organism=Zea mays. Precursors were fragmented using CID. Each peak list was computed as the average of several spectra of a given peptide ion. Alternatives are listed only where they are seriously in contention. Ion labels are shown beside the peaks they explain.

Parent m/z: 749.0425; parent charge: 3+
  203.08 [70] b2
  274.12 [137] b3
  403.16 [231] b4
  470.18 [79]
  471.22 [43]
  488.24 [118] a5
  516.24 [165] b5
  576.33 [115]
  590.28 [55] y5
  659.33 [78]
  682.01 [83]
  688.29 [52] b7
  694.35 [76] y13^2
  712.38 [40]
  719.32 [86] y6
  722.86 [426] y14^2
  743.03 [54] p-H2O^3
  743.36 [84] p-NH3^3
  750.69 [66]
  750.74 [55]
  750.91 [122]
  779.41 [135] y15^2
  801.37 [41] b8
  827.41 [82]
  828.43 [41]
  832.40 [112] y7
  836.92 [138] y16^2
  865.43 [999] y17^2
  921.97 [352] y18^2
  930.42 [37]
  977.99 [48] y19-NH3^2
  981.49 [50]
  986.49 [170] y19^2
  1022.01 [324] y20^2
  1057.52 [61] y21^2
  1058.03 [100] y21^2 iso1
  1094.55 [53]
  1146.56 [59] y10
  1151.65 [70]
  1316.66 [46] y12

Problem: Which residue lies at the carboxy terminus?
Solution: R (arginine).

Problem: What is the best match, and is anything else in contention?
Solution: MAAEIGDLGAGLSNLLEDKDGR
Conf.: 99%

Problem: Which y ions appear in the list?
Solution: y5, y6, y7, y10, y12, y13, y14, y15, y16, y17, y18, y19, y20 and y21.

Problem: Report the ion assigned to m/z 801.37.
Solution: m/z 801.37 corresponds to b8, i.e. the first 8 residues (MAAEIGDL), charge 1+.